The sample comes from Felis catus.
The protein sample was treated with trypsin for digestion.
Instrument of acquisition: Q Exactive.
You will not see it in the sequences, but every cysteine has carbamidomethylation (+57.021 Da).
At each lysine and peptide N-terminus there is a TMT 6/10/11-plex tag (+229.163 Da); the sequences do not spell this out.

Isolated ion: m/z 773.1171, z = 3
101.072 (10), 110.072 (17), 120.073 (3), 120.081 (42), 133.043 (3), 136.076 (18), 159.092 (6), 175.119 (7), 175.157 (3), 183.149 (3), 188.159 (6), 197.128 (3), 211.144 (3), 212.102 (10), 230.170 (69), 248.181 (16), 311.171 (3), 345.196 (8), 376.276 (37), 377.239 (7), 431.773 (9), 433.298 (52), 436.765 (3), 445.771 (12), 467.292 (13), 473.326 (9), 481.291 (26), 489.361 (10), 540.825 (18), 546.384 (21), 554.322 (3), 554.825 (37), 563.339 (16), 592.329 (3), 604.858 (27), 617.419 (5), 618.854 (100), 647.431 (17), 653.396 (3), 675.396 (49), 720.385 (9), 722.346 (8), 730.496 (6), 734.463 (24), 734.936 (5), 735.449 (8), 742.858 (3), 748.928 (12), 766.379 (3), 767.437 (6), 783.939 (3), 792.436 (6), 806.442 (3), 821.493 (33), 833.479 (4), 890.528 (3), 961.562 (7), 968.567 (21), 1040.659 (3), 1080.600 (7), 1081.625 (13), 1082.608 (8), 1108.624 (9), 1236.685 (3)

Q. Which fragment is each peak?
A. y1 +K at 376.276; y2 +G at 433.298; y3 +L at 546.384; y4 +T at 647.431; y5 +S at 734.463; y6 +S at 821.493; y7 +F at 968.567; b1 +D at 345.196; b4 +KST at 890.528; b4^2 at 445.771; b5 +A at 961.562; b5^2 at 481.291; b6^2 +F at 554.825; b7 +Q at 1236.685; b7^2 at 618.854; b8^2 +L at 675.396; b9^2 +F at 748.928; b10^2 +S at 792.436; b4-H2O^2 at 436.765; b10-NH3^2 at 783.939; parent-NH3^3 at 767.437; imm. Q at 101.072; imm. F at 120.081; tag ion at 230.170

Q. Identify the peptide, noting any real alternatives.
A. DKSTAFQLFSSTLGK
How sure: 99%